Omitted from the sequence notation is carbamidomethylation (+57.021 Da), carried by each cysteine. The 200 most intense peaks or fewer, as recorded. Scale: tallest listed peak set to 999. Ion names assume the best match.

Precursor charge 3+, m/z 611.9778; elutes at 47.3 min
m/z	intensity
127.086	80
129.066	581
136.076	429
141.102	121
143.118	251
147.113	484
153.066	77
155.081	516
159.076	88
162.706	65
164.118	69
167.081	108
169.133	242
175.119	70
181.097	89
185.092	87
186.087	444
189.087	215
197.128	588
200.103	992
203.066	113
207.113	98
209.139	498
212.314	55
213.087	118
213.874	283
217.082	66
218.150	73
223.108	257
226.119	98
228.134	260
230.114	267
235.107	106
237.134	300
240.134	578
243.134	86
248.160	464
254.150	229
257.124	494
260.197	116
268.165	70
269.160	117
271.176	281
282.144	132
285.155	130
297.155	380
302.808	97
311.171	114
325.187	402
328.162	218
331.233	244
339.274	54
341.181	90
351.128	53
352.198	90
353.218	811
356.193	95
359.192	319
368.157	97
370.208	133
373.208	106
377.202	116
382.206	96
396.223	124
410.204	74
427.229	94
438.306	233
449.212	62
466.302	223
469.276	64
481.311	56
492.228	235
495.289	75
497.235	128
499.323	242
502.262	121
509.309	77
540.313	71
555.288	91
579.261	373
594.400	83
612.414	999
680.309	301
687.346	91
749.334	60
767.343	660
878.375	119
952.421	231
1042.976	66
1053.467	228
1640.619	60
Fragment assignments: 147.11: y(1); 248.16: y(2); 377.20: y(3); 492.23: y(4); 579.26: y(5); 680.31: y(6); 767.34: y(7); 952.42: y(9); 1053.47: y(10); 129.07: b(2); 200.10: b(3); 427.23: b(5); 555.29: b(7); 359.19: y(3)-H2O; 749.33: y(7)-H2O; 878.38: y(8)-NH3; 410.20: b(5)-NH3; 257.12: internal QGA; 285.16: internal VQG; 356.19: internal AVQG; 370.21: internal AAVQ
Ranking:
1) GAAVQGAILTGQSTSDETK (99%)
Calculated mass: 1832.9116 Da | Mass error: -0.0 ppm | Share of listed intensity explained: 32% | Backbone bonds with an ion: 13 of 18 | Precursor neutral mass: 1832.912 Da | Peptide ends: one end was not made by the enzyme | Order not shown by the fragments: G1-A2, V4-Q5, G6-A7, G11-Q12

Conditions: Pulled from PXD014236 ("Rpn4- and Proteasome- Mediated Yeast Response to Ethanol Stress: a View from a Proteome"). Source organism: Saccharomyces cerevisiae. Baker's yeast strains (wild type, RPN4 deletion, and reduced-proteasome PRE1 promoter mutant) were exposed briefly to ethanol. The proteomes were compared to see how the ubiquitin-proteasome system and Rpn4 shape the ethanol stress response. Sample conditions: medium: YPD. Enzymatic digestion was performed using trypsin. Analysis was carried out on Q Exactive HF.